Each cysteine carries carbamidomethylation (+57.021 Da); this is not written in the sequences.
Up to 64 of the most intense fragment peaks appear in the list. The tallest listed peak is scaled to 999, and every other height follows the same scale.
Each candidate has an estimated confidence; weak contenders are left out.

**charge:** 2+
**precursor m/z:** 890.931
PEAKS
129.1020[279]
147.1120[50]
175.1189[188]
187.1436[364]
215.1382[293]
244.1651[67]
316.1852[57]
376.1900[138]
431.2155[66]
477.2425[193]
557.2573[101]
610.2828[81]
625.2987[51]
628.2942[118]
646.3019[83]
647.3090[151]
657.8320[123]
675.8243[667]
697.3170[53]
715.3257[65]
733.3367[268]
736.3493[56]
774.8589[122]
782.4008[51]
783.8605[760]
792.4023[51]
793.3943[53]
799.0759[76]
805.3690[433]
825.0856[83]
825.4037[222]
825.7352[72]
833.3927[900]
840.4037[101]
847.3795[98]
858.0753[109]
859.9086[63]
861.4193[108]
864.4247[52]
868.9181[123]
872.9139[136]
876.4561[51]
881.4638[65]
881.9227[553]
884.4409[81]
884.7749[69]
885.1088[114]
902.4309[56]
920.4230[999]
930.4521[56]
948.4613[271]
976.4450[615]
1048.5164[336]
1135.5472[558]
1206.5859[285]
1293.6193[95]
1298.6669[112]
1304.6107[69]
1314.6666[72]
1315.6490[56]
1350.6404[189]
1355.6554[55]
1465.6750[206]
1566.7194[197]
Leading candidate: TLTDGSASKSPCVTGSGR (prob. 99%)
Formula: C70H121N23O29S
Intensity explained: 70%
Protein's organism: Mus musculus
Explained peaks: 175.12: y1, 376.19: y4, 477.24: y5, 833.39: y8, 920.42: y9, 1048.52: y10, 1135.55: y11, 1206.59: y12, 1293.62: y13, 647.31: y13++, 1350.64: y14, 675.82: y14++, 1465.68: y15, 1566.72: y16, 783.86: y16++, 840.40: y17++, 215.14: b2, 316.19: b3, 431.22: b4, 646.30: b7, 733.34: b8, 861.42: b9, 948.46: b10, 1304.61: b13, 774.86: y16-H2O++, 557.26: b6-H2O, 628.29: b7-H2O, 715.33: b8-H2O, 930.45: b10-H2O, 187.14: a2, 881.92: p-H2O++

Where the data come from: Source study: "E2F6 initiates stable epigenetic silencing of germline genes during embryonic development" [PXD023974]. Sample: Mus musculus. Recorded for this sample: strain: E14TG2a embryonic stem cells; material: nuclear extract; genotype: 3xHA-E2F6 expressing; treatment: anti-HA immunoprecipitation. For these measurements the instrument was Q Exactive Plus.